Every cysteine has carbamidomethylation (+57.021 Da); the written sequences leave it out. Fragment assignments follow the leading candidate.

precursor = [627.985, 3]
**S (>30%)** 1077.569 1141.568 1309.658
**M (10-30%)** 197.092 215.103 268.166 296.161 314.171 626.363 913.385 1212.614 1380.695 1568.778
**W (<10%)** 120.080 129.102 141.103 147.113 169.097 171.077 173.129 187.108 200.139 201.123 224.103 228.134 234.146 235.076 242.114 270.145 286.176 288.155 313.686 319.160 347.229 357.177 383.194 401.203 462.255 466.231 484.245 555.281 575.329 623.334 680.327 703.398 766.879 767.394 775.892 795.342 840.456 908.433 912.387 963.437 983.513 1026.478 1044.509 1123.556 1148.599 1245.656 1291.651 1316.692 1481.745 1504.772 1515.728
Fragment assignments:
y1 +K: 147.113
y2 +S: 234.146
y3 +L: 347.229
y4 +D: 462.255
y6 +QI: 703.398
y7 +H: 840.456
y9 +GM[+15.9949]: 1044.509
y10 +P: 1141.568
y11 +A: 1212.614
y12 +P: 1309.658
y13 +A: 1380.695
y14 +T: 1481.745
y15 +S: 1568.778
b2 +[+42.0106]-AT: 215.103
b3 +V: 314.171
b4 +S: 401.203
y1-H2O: 129.102
y10-CH4SO: 1077.569
y10-H2O: 1123.556
y12-CH4SO: 1245.656
y12-H2O: 1291.651
y13-CH4SO: 1316.692
y15-CH4SO: 1504.772
y15-H2O²⁺: 775.892
b2-H2O: 197.092
b3-H2O: 296.161
b4-H2O: 383.194
b5-H2O: 484.245
b6-H2O: 555.281
a2: 187.108
a3: 286.176
internal-AP-CO: 141.103
internal-AP: 169.097
internal-TV-CO: 173.129
internal-TV: 201.123
internal-TAP: 270.145
internal-TVS: 288.155
internal-QID: 357.177
Putative peptide: [+42.0106]-ATVSTAPAPGM[+15.9949]HQIDLSK, 0.99
PTMs: acetylation on the N-terminus and oxidation on M11 | Chemical formula: C80H132N22O28S | Order taken from the database: A1-T2, G10-M11, Q13-I14

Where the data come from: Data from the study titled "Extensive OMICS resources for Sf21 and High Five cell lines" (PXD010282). Species listed for the study: Spodoptera frugiperda and Trichoplusia ni. Conditions of this sample: strain: High Five; material: cells; extract: tryptic peptides, high pH reversed-phase prefractionated; method: MaxQuant Andromeda peak list, HCD FTMS. Digestion enzyme: trypsin. Fragments with a clear isotope pattern were recalculated as singly charged ions.